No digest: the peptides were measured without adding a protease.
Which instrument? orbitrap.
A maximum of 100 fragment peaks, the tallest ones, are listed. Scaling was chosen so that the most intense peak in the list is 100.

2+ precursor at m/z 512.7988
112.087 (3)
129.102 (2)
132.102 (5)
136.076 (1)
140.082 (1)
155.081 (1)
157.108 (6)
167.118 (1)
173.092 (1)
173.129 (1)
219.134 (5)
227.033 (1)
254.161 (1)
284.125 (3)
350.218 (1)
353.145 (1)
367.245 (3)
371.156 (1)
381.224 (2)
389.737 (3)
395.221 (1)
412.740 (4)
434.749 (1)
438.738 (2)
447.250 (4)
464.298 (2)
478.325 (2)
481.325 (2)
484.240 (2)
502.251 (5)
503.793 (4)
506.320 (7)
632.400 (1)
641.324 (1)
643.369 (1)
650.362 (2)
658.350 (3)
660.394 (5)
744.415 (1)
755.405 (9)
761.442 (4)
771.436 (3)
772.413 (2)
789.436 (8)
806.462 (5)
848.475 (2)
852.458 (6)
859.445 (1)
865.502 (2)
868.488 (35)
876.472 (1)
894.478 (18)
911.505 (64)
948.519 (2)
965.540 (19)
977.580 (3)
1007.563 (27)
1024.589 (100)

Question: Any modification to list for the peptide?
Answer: Negative.

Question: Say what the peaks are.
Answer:
imm(R-NH3) 112.087
y1 132.102
y2 219.134
b2 254.161
int(PGE) 284.125
b3-NH3 350.218
b3 367.245
int(PGES) 371.156
b7-NH3²⁺ 395.221
y8²⁺ 434.749
b8-NH3²⁺ 438.738
b8²⁺ 447.250
int(PLRP) 464.298
y5-H2O 484.240
y5 502.251
p-H2O²⁺ 503.793
b4-NH3 506.320
y6-NH3 641.324
int(PLRPGE) 650.362
y6 658.350
b6-NH3 660.394
y7 771.436
b7-NH3 789.436
b7 806.462
y8 868.488
b8-NH3 876.472
p 1024.589

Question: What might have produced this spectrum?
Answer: {"RPLRPGESL": 0.99}

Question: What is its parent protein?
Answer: E3 ubiquitin-protein ligase NEURL1B (NEURL1B, A8MQ27), residues 315 to 323.

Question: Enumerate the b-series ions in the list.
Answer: b2, b3, b7 and b8.

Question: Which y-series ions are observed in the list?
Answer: y1, y2, y5, y6, y7 and y8.